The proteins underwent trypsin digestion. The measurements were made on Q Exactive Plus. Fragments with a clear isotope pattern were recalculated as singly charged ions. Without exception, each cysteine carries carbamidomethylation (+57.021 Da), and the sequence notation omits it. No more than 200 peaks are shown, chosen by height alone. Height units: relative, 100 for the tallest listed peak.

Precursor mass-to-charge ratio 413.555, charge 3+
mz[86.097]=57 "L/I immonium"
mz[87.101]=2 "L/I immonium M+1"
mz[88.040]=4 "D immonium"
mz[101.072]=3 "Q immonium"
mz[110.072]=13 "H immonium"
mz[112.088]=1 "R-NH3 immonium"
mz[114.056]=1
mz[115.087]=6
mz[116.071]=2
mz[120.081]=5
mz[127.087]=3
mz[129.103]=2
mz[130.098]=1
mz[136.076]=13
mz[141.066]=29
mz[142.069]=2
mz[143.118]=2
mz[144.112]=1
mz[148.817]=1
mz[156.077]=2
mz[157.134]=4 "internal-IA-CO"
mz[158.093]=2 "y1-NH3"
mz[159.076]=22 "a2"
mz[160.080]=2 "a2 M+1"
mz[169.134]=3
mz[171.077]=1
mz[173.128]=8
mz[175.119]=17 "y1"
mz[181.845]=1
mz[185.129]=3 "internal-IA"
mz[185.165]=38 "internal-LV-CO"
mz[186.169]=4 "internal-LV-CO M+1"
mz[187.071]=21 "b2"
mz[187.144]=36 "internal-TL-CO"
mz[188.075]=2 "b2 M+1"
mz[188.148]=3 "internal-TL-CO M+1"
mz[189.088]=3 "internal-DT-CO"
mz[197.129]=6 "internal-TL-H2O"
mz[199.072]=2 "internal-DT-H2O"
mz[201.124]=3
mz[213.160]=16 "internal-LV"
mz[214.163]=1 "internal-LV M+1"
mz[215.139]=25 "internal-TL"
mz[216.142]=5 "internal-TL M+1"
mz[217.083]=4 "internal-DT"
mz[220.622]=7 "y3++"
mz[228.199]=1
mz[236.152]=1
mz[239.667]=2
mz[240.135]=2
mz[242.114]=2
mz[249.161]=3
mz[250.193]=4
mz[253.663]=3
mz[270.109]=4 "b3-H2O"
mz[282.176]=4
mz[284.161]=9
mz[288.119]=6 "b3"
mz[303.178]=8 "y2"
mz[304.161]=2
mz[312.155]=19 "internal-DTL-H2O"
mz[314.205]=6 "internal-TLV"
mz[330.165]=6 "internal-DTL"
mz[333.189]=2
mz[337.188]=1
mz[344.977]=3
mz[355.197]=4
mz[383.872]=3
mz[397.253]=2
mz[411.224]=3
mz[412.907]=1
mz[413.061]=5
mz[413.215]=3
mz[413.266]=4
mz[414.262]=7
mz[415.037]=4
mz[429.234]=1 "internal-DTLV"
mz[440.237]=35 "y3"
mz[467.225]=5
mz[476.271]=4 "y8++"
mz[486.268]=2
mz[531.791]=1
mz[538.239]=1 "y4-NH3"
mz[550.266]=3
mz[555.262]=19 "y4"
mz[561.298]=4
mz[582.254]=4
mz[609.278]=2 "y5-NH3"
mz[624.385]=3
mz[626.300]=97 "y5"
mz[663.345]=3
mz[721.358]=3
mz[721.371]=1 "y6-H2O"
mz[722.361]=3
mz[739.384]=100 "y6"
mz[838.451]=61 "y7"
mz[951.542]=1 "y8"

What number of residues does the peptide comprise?
Number of residues: 11.

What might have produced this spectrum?
ADTLVIADHQR
Estimated probability: 99%

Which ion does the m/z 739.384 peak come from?
What appears at m/z 739.384 is y6, namely the last 6 residues (IADHQR), charge 1+.

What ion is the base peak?
m/z 739.384 is identified as y6, representing the last 6 residues (IADHQR), charge 1+.

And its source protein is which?
Phenylalanine--tRNA ligase beta subunit (pheT, Q9I0A4), residues 298 to 308.